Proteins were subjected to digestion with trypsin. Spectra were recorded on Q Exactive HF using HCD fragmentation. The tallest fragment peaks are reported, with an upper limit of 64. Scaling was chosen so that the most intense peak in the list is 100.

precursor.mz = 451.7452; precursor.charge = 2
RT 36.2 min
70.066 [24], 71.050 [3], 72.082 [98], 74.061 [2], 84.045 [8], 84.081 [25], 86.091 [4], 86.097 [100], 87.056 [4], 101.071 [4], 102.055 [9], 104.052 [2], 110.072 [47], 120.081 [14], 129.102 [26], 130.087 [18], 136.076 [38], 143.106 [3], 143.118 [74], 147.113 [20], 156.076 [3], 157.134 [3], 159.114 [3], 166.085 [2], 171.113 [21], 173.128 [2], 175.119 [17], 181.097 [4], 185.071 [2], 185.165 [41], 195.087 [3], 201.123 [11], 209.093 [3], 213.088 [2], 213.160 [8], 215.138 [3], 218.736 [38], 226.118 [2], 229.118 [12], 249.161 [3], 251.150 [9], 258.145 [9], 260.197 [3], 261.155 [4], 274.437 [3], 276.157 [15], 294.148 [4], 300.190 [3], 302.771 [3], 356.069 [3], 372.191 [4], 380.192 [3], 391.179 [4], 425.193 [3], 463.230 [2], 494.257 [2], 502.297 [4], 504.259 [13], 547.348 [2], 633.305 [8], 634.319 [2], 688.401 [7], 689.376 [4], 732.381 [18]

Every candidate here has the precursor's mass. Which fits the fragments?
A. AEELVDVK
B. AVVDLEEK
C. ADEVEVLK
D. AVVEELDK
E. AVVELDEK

E
Matched b and y ions stand at 1 for A, 5 for B, 2 for C, 5 for D and 7 for E.

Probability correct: 99%
Fragment ions: imm V (72.082); imm E-H2O (84.045); imm K-NH3 (84.081); imm L/I (86.097); imm E (102.055); y1-H2O (129.102); y1-NH3 (130.087); a2 (143.118); y1 (147.113); b2 (171.113); internal VE-CO (201.123); internal VE (229.118); y2-H2O (258.145); y2 (276.157); y3 (391.179); y4 (504.259); y5 (633.305); y6 (732.381)